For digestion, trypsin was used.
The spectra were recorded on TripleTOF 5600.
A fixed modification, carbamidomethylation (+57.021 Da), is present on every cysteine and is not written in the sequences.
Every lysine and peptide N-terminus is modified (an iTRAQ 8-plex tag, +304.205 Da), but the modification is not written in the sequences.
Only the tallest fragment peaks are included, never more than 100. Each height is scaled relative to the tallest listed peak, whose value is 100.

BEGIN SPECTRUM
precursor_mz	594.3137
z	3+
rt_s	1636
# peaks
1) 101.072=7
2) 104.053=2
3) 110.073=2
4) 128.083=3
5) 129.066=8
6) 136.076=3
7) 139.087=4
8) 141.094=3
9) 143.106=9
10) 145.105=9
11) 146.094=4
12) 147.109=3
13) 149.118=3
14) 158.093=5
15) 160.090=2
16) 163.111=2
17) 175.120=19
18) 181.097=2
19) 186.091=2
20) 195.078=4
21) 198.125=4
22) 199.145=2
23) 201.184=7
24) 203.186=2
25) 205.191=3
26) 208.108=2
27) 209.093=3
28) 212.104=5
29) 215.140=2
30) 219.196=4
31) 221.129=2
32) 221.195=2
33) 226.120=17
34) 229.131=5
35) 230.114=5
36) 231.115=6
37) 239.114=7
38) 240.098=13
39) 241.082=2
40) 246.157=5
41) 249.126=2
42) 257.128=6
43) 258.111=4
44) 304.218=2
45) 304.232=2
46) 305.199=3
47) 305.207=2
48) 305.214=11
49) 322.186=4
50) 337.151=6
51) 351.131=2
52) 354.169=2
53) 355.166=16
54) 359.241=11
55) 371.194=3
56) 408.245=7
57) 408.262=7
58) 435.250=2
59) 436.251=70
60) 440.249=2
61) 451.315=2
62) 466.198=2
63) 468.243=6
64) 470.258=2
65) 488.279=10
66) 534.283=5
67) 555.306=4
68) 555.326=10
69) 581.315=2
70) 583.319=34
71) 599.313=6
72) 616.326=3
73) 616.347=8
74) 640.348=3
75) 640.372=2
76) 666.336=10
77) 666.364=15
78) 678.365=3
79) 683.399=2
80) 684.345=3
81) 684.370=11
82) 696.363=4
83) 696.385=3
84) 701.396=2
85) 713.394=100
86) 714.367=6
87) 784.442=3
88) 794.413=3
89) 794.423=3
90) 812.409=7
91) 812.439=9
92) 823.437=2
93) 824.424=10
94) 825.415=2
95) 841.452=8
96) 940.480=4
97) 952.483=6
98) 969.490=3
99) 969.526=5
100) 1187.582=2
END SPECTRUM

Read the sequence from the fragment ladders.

For the precursor at m/z 594.3137 in charge state 3+, the neutral mass is 1779.919 Da.

Starting from water plus a proton (19.018), the y series reads from the C-terminus:
y1 175.120: +156.102 = R
y2 246.157: +71.037 = A
y3 359.241: +113.084 = L/I
y4 488.279: +129.038 = E
y5 616.347: +128.068 = Q
y6 713.394: +97.047 = P
y7 841.452: +128.058 = Q
y8 969.526: +128.074 = Q
Spacing between the final y ion and MH+: 811.40 = a stretch of undetermined residues

The b ladder begins at 1.007 (a proton) and is read from the N-terminus:
b1 436.251: +435.244 = M with the terminal +304.21
b2 583.319: +147.068 = F
b3 684.370: +101.051 = T
b4 812.439: +128.069 = Q
b5 940.480: +128.041 = Q

The match is the peptide MFTQQQPQELAR. Its calculated mass is 1779.924 Da. Caveat: nothing in these steps tells L from I.

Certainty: 0.99
Labelled peaks: 175.120 is y1, 246.157 is y2, 359.241 is y3, 488.279 is y4, 616.347 is y5, 713.394 is y6, 841.452 is y7, 969.526 is y8, 436.251 is b1, 583.319 is b2, 684.370 is b3, 812.439 is b4, 940.480 is b5, 158.093 is y1-NH3, 229.131 is y2-NH3, 599.313 is y5-NH3, 696.363 is y6-NH3, 823.437 is y7-H2O, 824.424 is y7-NH3, 952.483 is y8-NH3, 666.364 is b3-H2O, 794.413 is b4-H2O, 408.262 is a1, 555.326 is a2, 198.125 is int. QP-CO, 212.104 is int. TQ-H2O, 221.129 is int. FT-CO, 226.120 is int. QP, 230.114 is int. TQ, 231.115 is int. FT-H2O, 249.126 is int. FT, 371.194 is int. QEL, 468.243 is int. PQEL, 101.072 is imm. Q, 104.053 is imm. M, 305.214 is intact tag